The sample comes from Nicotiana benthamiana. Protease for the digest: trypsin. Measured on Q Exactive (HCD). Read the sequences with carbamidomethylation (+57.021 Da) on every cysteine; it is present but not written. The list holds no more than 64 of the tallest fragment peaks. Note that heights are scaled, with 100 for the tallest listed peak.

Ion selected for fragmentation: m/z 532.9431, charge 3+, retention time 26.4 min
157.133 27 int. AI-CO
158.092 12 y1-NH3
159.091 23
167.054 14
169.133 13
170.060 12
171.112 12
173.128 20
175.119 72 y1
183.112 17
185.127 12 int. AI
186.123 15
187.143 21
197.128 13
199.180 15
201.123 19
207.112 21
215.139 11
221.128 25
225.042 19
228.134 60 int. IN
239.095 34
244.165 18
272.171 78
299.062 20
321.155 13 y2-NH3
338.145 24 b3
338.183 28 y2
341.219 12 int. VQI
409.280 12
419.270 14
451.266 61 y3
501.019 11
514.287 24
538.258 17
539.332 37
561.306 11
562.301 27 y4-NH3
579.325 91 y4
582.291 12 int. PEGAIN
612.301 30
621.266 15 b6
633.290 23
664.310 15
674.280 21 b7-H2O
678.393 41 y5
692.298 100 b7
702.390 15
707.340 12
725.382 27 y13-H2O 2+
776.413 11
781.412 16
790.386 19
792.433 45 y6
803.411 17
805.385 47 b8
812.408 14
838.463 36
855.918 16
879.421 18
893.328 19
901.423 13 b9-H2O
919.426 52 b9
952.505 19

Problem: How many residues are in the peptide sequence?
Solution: It contains 14 residues.

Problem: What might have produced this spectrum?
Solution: EAHPEGAINVQIYR
P(correct): 99%

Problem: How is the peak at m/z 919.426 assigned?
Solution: The signal at m/z 919.426 corresponds to b9, namely the first 9 residues (EAHPEGAIN), charge 1+.

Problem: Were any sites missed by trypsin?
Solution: No site was missed.

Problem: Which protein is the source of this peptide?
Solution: Rhodanese-like domain-containing protein 14, chloroplastic (LOC104225852, A0A1U7WMZ5, Nicotiana sylvestris), residues 115 to 128; it is shared, with other genes numbering 1.

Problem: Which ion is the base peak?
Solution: Assignment for m/z 692.298: b7, i.e. the first 7 residues (EAHPEGA), charge 1+.